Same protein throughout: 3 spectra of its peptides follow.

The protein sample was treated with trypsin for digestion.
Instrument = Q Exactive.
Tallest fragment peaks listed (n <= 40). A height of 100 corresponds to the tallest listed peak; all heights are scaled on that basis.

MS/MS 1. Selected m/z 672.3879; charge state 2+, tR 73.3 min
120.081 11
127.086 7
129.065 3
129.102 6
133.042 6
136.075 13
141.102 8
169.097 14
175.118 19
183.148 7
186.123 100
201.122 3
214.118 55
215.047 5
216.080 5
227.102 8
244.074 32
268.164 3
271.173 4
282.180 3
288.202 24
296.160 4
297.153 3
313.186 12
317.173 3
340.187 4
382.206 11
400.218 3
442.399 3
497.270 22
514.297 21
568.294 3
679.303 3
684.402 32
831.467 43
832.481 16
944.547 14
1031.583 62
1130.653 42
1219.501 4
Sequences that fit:
  NVVSIFGIPELR (very strong, 99%)
Annotated peaks:
* 186.123 = a2
* 1031.583 = y9
* 214.118 = b2
* 831.467 = y7
* 1130.653 = y10
* 684.402 = y6
* 288.202 = y2
* 497.270 = y4-NH3
* 514.297 = y4
* 175.118 = y1
* 944.547 = y8
* 313.186 = b3
* 382.206 = b4-H2O
* 120.081 = imm F
* 227.102 = internal PE
* 340.187 = internal IPE
* 271.173 = y2-NH3
* 296.160 = b3-NH3
* 268.164 = internal GIP
* 201.122 = internal SI
* 400.218 = b4

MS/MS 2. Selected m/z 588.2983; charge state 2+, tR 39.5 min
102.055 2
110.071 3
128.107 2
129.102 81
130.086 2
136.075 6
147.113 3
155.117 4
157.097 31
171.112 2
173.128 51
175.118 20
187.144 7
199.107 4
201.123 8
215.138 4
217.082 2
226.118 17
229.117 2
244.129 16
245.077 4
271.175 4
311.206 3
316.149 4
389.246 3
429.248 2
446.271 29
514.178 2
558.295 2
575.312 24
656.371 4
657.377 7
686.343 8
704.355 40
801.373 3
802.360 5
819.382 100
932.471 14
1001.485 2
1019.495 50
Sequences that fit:
  GVSIDEEGTIR (very strong, 99%)
Annotated peaks:
* 819.382 = y7
* 129.102 = a2
* 173.128 = internal SI-CO
* 1019.495 = y9
* 704.355 = y6
* 157.097 = b2
* 446.271 = y4
* 575.312 = y5
* 175.118 = y1
* 226.118 = b3-H2O
* 244.129 = b3
* 932.471 = y8
* 201.123 = internal SI
* 686.343 = y6-H2O
* 187.144 = internal TI-CO
* 802.360 = y7-NH3
* 316.149 = internal SID
* 245.077 = internal DE
* 215.138 = internal TI
* 271.175 = y2-NH3
* 389.246 = y3
* 801.373 = y7-H2O
* 429.248 = y4-NH3
* 229.117 = internal ID
* 102.055 = imm E
* 217.082 = internal DE-CO

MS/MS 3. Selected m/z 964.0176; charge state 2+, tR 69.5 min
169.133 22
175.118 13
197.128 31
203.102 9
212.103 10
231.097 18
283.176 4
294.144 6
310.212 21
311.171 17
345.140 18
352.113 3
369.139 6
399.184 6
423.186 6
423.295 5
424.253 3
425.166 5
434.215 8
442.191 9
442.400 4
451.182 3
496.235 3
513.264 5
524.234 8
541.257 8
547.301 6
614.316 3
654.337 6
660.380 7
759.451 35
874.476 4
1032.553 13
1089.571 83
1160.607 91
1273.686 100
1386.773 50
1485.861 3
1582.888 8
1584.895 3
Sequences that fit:
  TENPVILAGGTDVLIQMR (very strong, 99%)
Annotated peaks:
* 1273.686 = y12
* 1160.607 = y11
* 1089.571 = y10
* 1386.773 = y13
* 759.451 = y6
* 197.128 = internal PV
* 169.133 = internal PV-CO
* 310.212 = internal PVI
* 231.097 = b2
* 345.140 = b3
* 311.171 = internal NPV
* 1032.553 = y9
* 175.118 = y1
* 212.103 = internal NP
* 442.191 = b4
* 203.102 = a2
* 524.234 = b5-NH3
* 541.257 = b5
* 434.215 = y3
* 1582.888 = y15
* 660.380 = y5
* 547.301 = y4
* 654.337 = b6
* 423.295 = internal PVIL
* 513.264 = a5
* 425.166 = b4-NH3
* 874.476 = y7
* 1485.861 = y14
* 424.253 = internal NPVI

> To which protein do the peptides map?
FAD-binding PCMH-type domain-containing protein (HMPREF9195_01261, A0AA87NS94, Treponema medium).

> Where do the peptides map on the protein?
TENPVILAGGTDVLIQMR (23-40), NVVSIFGIPELR (48-59), GVSIDEEGTIR (60-70).

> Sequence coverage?
The coverage comes to 41 of 293 residues, or 14%.